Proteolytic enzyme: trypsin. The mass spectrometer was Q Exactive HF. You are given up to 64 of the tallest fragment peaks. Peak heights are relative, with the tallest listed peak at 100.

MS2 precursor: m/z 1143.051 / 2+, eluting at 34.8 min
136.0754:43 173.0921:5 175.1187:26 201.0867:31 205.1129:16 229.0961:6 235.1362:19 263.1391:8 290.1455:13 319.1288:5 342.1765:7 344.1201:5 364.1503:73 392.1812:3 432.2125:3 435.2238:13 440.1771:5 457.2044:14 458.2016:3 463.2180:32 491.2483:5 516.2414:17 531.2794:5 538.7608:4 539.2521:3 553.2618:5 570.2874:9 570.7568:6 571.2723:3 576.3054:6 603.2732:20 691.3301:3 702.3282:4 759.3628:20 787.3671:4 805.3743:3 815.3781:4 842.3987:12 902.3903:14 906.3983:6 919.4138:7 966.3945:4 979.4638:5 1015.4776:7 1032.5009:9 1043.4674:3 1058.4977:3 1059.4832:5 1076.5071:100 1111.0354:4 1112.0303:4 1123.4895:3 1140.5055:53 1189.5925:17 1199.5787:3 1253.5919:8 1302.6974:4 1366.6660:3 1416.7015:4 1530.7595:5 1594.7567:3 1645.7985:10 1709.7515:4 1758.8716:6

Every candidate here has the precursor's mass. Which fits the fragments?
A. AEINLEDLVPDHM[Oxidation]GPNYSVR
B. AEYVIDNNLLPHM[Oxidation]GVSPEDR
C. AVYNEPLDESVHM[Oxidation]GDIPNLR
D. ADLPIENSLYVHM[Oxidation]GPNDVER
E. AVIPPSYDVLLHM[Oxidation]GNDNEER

Result: B, AEYVIDNNLLPHM[Oxidation]GVSPEDR.

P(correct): 99%
Assigned peaks: 136.0754 immonium Y; 173.0921 a2; 175.1187 y1; 201.0867 b2; 263.1391 int(YV); 290.1455 y2; 342.1765 int(NNL); 344.1201 int(DNN); 364.1503 b3; 392.1812 int(EYV); 435.2238 a4; 457.2044 int(IDNN); 463.2180 b4; 491.2483 int(YVID); 516.2414 y4; 538.7608 y10-CH4SO(2+); 570.7568 y10(2+); 576.3054 b5; 603.2732 y5; 691.3301 b6; 759.3628 y7; 787.3671 b7-H2O; 805.3743 b7; 842.3987 y8-CH4SO; 902.3903 b8-NH3; 906.3983 y8; 919.4138 b8; 979.4638 y9-CH4SO; 1015.4776 b9-NH3; 1032.5009 b9; 1043.4674 y9; 1076.5071 y10-CH4SO; 1123.4895 y10-NH3; 1140.5055 y10; 1189.5925 y11-CH4SO; 1253.5919 y11; 1366.6660 y12; 1530.7595 y14-CH4SO; 1594.7567 y14; 1645.7985 y15-CH4SO; 1758.8716 y16-CH4SO